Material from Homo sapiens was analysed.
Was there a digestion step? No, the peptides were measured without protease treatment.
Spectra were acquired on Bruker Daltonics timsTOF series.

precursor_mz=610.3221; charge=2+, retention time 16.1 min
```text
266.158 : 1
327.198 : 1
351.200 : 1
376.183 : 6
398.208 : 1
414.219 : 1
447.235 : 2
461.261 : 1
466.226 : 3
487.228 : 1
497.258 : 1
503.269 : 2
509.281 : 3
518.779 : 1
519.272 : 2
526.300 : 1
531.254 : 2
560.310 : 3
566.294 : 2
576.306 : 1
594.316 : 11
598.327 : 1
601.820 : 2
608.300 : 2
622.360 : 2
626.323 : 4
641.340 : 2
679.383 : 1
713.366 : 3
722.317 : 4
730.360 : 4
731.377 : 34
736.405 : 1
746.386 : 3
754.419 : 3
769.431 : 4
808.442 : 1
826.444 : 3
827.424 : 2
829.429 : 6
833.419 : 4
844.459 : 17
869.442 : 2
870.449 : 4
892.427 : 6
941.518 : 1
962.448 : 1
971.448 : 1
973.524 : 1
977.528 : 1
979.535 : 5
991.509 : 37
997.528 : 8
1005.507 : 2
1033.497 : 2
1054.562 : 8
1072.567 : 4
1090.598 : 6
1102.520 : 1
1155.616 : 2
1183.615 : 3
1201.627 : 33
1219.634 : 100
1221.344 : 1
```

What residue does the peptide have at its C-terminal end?
F, that is, phenylalanine.

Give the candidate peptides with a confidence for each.
EVFIHKDKGF
Confidence in the match: 0.99
Runners-up: none

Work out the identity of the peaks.
int. HK (266.158), y3 (351.200), b3 (376.183), int. FIH (398.208), y7-NH3 2+ (414.219), y4 (466.226), int. HKDK (509.281), b9-H2O 2+ (518.779), b9-NH3 2+ (519.272), y5-H2O (576.306), y5 (594.316), a5 (598.327), b5 (626.323), y6-H2O (713.366), y6 (731.377), b6-H2O (736.405), b6 (754.419), y7-H2O (826.444), y7-NH3 (827.424), y7 (844.459), b7 (869.442), y8-H2O (973.524), b8-H2O (979.535), b8 (997.528), b9 (1054.562), y9 (1090.598), parent (1219.634)

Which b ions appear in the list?
b3, b5, b6, b7, b8 and b9.

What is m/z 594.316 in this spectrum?
The identity of the m/z 594.316 peak is y5: the last 5 residues (KDKGF), charge 1+.